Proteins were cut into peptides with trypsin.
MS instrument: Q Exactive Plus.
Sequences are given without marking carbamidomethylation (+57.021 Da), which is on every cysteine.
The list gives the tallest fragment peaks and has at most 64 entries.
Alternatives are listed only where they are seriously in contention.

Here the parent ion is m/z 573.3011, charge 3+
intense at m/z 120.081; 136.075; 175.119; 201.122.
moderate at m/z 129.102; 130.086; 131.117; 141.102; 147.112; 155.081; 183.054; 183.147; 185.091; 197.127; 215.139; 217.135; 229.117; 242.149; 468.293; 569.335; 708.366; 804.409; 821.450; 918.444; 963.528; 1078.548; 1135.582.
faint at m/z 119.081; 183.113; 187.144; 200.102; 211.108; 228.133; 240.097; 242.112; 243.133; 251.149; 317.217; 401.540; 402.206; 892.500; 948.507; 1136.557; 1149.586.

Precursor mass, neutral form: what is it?
1716.881 Da, from (m/z − 1.00728) × 3.

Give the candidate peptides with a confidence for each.
LQAQQADAALEEFKR (almost certain, 99%)

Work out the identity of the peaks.
120.08 (immonium F) | 175.12 (y1+) | 242.15 (b2+) | 708.37 (y5+) | 821.45 (y6+) | 963.53 (y8+) | 1078.55 (y9+) | 1149.59 (y10+)

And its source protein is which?
Centrosomal protein of 112 kDa (Cep112, Q5PR68), residues 593 to 607.